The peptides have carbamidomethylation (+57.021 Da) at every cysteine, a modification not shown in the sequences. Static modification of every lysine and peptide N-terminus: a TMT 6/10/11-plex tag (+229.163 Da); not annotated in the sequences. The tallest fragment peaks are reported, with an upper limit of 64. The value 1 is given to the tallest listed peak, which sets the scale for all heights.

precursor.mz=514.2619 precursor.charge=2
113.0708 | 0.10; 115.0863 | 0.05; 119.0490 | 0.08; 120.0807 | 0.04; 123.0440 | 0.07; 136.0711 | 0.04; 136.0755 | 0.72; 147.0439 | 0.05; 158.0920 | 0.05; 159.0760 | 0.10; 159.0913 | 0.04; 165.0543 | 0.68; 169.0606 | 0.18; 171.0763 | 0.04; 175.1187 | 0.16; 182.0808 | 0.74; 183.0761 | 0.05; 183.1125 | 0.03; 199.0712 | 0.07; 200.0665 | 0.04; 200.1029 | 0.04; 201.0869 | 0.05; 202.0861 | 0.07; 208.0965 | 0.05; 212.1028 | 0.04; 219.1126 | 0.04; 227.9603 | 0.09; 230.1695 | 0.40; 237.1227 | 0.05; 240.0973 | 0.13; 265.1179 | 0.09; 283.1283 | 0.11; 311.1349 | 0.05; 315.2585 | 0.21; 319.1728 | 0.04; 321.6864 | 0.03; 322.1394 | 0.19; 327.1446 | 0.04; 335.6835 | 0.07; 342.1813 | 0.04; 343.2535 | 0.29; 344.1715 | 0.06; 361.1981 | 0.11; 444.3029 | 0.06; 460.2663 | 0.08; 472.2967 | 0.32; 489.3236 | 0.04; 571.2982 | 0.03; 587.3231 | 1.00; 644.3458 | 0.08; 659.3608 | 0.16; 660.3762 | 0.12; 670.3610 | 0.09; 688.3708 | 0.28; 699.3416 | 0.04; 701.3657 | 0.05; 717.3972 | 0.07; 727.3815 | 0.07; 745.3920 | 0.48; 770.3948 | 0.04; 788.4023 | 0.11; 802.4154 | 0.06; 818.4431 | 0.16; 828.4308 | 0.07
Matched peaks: y1 (182.0808); y2 (283.1283); b1 (343.2535); b2 (472.2967); b3 (587.3231); b4 (688.3708); b5 (745.3920); y2-H2O (265.1179); y3-H2O (322.1394); b4-H2O (670.3610); b5-H2O (727.3815); b6-H2O (828.4308); a1 (315.2585); a2 (444.3029); a4 (660.3762); a5 (717.3972); TG internal (159.0760); imm. Y (136.0755); tag ion (230.1695)
Possible sequences:
1. IEDTGTY (0.99)
Formula: C42[13C]4H71N8[15N]O17
Calculated monoisotopic mass: 1026.5072 Da
Intensity explained: 60%
Organism: Drosophila melanogaster
Neutral mass: 1026.509 Da
Peptide ends: one end was not made by the enzyme
Order taken from the database: none

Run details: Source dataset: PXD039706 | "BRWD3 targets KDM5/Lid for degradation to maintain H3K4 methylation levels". Origin (species): Drosophila melanogaster. Experimental condition: material: embryos; time: 18-24 h after egg laying; extract: anti-HA immunoprecipitation; mixed conditions: BRWD3-HA IP and Oregon-R control IP, 3 replicates each. Proteolysis was carried out with trypsin. Spectra were acquired by HCD fragmentation; the instrument was Orbitrap Fusion.